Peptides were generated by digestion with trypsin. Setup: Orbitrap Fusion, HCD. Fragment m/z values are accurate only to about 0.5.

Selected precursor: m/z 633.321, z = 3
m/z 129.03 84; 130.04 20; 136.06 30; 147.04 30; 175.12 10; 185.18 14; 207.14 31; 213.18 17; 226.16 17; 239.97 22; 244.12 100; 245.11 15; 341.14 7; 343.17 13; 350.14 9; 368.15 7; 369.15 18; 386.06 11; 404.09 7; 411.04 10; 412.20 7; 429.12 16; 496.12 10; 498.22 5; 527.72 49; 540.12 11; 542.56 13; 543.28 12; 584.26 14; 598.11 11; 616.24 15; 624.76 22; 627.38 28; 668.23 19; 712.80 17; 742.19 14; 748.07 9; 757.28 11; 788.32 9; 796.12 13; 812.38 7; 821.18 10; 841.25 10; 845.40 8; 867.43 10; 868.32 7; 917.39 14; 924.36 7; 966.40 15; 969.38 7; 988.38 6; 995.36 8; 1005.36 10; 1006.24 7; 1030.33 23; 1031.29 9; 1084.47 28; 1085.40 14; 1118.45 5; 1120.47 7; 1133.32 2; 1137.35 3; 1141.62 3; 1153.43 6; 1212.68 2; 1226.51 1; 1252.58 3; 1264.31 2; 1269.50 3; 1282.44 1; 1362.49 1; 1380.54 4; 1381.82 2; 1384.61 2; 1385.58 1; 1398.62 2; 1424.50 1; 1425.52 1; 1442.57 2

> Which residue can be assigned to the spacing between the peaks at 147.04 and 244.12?
The match is proline (P): gap 97.08, residue mass 97.05.

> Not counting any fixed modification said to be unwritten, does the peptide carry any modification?
Nope.

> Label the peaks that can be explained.
y1 +K = 147.04, y2 +P = 244.12, y3 +V = 343.17, y5 +AI = 527.72, y10 = 1084.47, y10++ = 542.56, y11 +K = 1212.68, y13 +TA = 1384.61, y14++ +Q = 757.28, y15++ +Q = 821.18, b3 +QEQ = 386.06, b13 = 1442.57, y1-H2O = 129.03, y2-H2O = 226.16, y9-H2O = 969.38, y14-H2O++ = 748.07, b2-H2O = 239.97, b3-H2O = 368.15, b3-NH3 = 369.15, b4-H2O = 496.12, b6-H2O = 668.23, b13-H2O++ = 712.80, b16-H2O++ = 867.43, b5-NH3 or y11-H2O++ = 598.11, p-H2O+++ = 627.38, y10 iso1 = 1085.40, y13 iso1 = 1385.58

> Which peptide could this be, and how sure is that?
QEQQTAKPSEDEAIVPK - 99%

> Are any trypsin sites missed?
No.

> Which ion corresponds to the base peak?
The identity of the m/z 244.12 peak is y2: the last 2 residues (PK), charge 1+.

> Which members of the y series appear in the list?
y1, y2, y3, y5, y10, y11, y13, y14 and y15.

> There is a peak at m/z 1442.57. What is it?
The m/z 1442.57 peak is b13, meaning the first 13 residues (QEQQTAKPSEDEA), charge 1+.